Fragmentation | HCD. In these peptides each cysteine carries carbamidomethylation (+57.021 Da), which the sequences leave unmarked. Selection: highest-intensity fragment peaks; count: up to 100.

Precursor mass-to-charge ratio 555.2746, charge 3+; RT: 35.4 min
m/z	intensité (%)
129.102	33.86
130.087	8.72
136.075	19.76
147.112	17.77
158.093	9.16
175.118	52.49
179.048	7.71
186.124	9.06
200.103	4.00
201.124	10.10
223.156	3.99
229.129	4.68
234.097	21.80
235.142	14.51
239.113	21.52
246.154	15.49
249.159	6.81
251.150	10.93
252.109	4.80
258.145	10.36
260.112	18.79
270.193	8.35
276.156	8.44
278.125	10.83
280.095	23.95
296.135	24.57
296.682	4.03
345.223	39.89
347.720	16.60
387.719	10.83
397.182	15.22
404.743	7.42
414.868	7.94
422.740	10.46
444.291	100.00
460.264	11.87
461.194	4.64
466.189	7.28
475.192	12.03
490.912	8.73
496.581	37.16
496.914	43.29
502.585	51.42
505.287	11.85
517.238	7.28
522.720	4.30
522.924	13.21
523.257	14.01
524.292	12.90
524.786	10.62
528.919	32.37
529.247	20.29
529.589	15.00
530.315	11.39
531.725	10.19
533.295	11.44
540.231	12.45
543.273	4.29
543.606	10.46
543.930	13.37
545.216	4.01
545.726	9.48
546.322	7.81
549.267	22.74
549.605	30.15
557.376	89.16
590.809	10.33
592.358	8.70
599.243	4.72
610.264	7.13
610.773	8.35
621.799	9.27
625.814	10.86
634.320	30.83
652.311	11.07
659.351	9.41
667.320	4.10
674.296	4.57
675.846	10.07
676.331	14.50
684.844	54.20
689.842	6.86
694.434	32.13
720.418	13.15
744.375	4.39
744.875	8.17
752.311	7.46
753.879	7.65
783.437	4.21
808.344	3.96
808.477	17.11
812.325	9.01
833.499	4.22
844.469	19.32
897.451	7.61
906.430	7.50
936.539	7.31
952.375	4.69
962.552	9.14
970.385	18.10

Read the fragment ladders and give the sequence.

The precursor sits at m/z 555.2746 with charge 3+, so the neutral mass is 1662.802 Da.

The y series is read from the C-terminus and starts from water plus a proton (19.018):
y1 175.118: +156.100 = R
y2 246.154: +71.036 = A
y3 345.223: +99.069 = V
y4 444.291: +99.068 = V
y5 557.376: +113.085 = L/I
y6 694.434: +137.058 = H
y7 808.477: +114.043 = N
y8 936.539: +128.062 = Q
Remainder from the last y ion to MH+: 727.27 = a gap, not read here

b ions: N-terminus first, starting mass one proton (1.007):
b(n) 296.135: +295.128 = a gap, not read here
b(n) 397.182: +101.047 = T
b(n) 599.243: +202.061 = a gap that fits A + M, or D + S (order open)
b(n) 970.385: +371.142 = a gap, not read here

Across the two ladders, b 599.243 to the complement of y 936.539: 129.03 = E

Putting the steps together: {295.128}T{202.061}EQNHLVVAR. This is not a full sequence. Read L as L or I.

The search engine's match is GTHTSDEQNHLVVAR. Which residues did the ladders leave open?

295.128: GTH, 295.128 by calculation
202.061: SD, 202.059 by calculation
Calculated mass 1662.807 Da; observed 1662.802 Da.

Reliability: high, 99%
Interpreted peaks:
y1-NH3: 158.093
y1: 175.118
HL-CO internal: 223.156
y2-NH3: 229.129
TH internal: 239.113
y2: 246.154
HL internal: 251.150
NH internal: 252.109
b3-H2O: 278.125
b3: 296.135
y3: 345.223
y6^2: 347.720
b4: 397.182
y7^2: 404.743
y4: 444.291
y8-NH3^2: 460.264
y13^3: 502.585
y9-H2O^2: 524.292
y9-NH3^2: 524.786
y9^2: 533.295
b10-H2O^2: 545.216
prec-H2O^3: 549.267
prec-NH3^3: 549.605
y5: 557.376
y10^2: 590.809
b6: 599.243
b11^2: 610.773
y11-NH3^2: 625.814
y11^2: 634.320
y12-H2O^2: 675.846
y12-NH3^2: 676.331
y12^2: 684.844
y6: 694.434
y13-H2O^2: 744.375
y7: 808.477
y8: 936.539
b9-H2O: 952.375
b9: 970.385